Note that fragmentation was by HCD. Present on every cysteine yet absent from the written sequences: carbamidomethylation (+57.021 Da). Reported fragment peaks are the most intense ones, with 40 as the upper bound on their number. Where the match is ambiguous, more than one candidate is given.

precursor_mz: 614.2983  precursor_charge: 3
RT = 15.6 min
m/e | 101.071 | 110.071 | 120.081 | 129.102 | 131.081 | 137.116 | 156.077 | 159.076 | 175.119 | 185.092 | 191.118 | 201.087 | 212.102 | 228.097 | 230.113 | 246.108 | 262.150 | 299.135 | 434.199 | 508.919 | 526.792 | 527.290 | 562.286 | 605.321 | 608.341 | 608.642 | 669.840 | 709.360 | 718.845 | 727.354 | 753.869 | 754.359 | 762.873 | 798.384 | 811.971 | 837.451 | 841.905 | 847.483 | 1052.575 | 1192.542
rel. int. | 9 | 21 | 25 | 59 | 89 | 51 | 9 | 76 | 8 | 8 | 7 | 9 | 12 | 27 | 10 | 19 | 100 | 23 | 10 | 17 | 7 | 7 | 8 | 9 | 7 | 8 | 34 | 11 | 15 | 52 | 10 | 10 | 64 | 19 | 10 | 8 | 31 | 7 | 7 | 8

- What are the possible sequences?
  SASAAN(+0.98)GNDSKKFKGDSR, firm, 99%

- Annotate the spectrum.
  imm(F) 120.081, a2 131.081, b2 159.076, y1 175.119, int. ASA-H2O 212.102, b3-H2O 228.097, int. ASA 230.113, b3 246.108, y2 262.150, b4-H2O 299.135, y4 434.199, y9++ 526.792, y9++ M+1 527.290, y5 562.286, y12++ 669.840, y6 709.360, y13-NH3++ 718.845, y13++ 727.354, y14-H2O++ 753.869, y14-NH3++ 754.359, y14++ 762.873, y15++ 798.384, y7 837.451, y16++ 841.905, y9 1052.575